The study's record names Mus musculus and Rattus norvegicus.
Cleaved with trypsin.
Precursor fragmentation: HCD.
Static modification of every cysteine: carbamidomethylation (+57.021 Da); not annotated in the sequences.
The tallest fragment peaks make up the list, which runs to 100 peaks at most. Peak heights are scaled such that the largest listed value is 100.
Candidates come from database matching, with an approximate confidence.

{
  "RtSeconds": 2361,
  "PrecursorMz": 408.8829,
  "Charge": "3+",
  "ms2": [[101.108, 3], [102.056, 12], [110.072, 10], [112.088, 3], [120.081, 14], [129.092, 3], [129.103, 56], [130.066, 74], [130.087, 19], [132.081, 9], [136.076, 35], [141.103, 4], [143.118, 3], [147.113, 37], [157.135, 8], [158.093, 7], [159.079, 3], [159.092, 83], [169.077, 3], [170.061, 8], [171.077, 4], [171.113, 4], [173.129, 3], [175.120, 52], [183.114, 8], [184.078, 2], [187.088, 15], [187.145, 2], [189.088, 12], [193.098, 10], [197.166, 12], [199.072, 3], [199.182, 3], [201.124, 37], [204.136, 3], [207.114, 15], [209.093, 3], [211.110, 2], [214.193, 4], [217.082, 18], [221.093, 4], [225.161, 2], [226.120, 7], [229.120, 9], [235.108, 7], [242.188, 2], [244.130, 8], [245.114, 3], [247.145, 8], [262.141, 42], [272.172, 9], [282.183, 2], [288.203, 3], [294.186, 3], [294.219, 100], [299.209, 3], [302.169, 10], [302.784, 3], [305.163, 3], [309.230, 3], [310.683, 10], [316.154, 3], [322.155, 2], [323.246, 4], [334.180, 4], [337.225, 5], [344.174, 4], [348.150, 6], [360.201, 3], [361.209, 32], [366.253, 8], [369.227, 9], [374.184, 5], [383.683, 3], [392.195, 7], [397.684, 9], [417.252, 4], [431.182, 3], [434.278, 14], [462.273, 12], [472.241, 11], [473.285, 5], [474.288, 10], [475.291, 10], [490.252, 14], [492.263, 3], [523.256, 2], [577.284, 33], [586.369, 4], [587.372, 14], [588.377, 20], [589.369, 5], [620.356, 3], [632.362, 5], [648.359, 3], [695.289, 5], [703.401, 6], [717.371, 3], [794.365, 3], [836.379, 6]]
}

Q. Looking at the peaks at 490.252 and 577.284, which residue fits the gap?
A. Observed 87.032, residue mass 87.032, matched to serine (S).

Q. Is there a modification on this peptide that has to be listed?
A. Negative.

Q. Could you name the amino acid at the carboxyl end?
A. Lysine, i.e. K.

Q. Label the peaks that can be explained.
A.
m/z 147.113: y(1)+
m/z 262.141: y(2)+
m/z 361.209: y(3)+
m/z 490.252: y(4)+
m/z 577.284: y(5)+
m/z 242.188: b(2)+
m/z 299.209: b(3)+
m/z 462.273: b(4)+
m/z 648.359: b(5)+
m/z 129.103: y(1)-H2O+
m/z 130.087: y(1)-NH3+
m/z 244.130: y(2)-H2O+
m/z 245.114: y(2)-NH3+
m/z 472.241: y(4)-H2O+
m/z 225.161: b(2)-NH3+
m/z 282.183: b(3)-NH3+
m/z 141.103: b(3)-H2O++
m/z 717.371: b(6)-H2O+
m/z 101.108: a(1)+
m/z 214.193: a(2)+
m/z 434.278: a(4)+
m/z 620.356: a(5)+
m/z 316.154: int(SEV)
m/z 334.180: int(IGY)
m/z 431.182: int(SEVD)
m/z 102.056: imm. E
m/z 136.076: imm. Y
m/z 159.092: imm. W

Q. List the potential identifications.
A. KIGYWSEVDK (99%)

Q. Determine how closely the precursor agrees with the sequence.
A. That is an error of +6.7 ppm, since the calculated m/z is 408.8802.

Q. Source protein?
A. Glutamate receptor 2 (Gria2, P23819, Mus musculus), residues 385 to 394; it is shared, with other genes numbering 1.

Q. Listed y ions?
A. y1, y2, y3, y4 and y5.